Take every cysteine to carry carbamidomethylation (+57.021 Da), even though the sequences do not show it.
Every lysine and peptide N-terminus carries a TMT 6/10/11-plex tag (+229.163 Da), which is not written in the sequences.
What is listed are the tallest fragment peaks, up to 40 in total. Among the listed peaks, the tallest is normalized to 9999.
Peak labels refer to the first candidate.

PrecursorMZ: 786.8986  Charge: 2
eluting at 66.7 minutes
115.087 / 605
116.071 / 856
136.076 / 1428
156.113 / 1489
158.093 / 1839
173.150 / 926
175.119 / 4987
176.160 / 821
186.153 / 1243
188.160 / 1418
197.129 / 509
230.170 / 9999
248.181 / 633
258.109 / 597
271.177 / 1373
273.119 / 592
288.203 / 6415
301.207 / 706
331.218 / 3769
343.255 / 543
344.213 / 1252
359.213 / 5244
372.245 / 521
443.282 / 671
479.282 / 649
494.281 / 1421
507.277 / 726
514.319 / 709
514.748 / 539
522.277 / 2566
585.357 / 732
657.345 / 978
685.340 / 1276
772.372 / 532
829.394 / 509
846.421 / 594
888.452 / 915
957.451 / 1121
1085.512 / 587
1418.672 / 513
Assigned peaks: 175.119 y1 | 288.203 y2 | 888.452 y9 | 359.213 b1 | 522.277 b2 | 685.340 b3 | 772.372 b4 | 829.394 b5 | 957.451 b6 | 1085.512 b8 | 158.093 y1-17 | 271.177 y2-17 | 331.218 a1 | 494.281 a2 | 657.345 a3 | 258.109 GAE internal | 273.119 SGQ internal | 136.076 imm. Y | 230.170 intact tag
Ranking:
1. EYYSGQAGAELR [very strong]
Modifications: only the fixed ones
Calculated mass: 1571.7783 Da
Error: +2.8 ppm
Intensity explained: 73%
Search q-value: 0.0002
Observed mass: 1571.783 Da
Residues the ladder does not order: A7-G8, A9-E10

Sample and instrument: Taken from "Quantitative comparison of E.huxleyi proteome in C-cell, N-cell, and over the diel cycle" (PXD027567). Source organism: Emiliania huxleyi. Peptides were produced with trypsin as the protease. Data were collected with HCD fragmentation on Q Exactive HF.